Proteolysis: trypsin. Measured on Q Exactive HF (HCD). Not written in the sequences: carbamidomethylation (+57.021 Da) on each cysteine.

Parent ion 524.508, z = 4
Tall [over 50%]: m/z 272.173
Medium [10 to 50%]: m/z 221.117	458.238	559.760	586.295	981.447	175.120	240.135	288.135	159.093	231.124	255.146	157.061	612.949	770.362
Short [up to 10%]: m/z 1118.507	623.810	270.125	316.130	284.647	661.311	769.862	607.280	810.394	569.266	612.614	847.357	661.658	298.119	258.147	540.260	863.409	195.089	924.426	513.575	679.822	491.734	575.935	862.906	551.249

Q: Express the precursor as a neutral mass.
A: Subtract 1.00728 from the m/z and multiply the result by 4: 2094.003 Da.

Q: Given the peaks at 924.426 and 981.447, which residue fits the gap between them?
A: A gap of 57.021 fits glycine (G), residue mass 57.021.

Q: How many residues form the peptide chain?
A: 17 residues in total.

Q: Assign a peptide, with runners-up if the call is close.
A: IKEWYEKHGNSHQGEPR, 99%

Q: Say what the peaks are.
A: y1 = 175.120 | y2 = 272.173 | y4 = 458.238 | y5 = 586.295 | y7 = 810.394 | y8 = 924.426 | y9 = 981.447 | y10 = 1118.507 | y10++ = 559.760 | y11++ = 623.810 | y13++ = 769.862 | y13+++ = 513.575 | y14++ = 862.906 | y16+++ = 661.311 | y2-NH3 = 255.146 | y5-NH3 = 569.266 | y5-H2O++ = 284.647 | y10-NH3++ = 551.249 | y12-NH3++ = 679.822 | internal HG = 195.089 | internal KE-H2O = 240.135 | internal KE = 258.147 | internal EW-CO = 288.135 | internal EW-H2O = 298.119 | internal EW = 316.130 | imm(W) = 159.093 | y13++ 13C = 770.362 | y14++ 13C = 863.409

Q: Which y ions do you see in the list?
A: y1, y2, y4, y5, y7, y8, y9, y10, y11, y13, y14 and y16.

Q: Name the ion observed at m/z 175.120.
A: Identity of m/z 175.120: y1 - the last residue (R), charge 1+.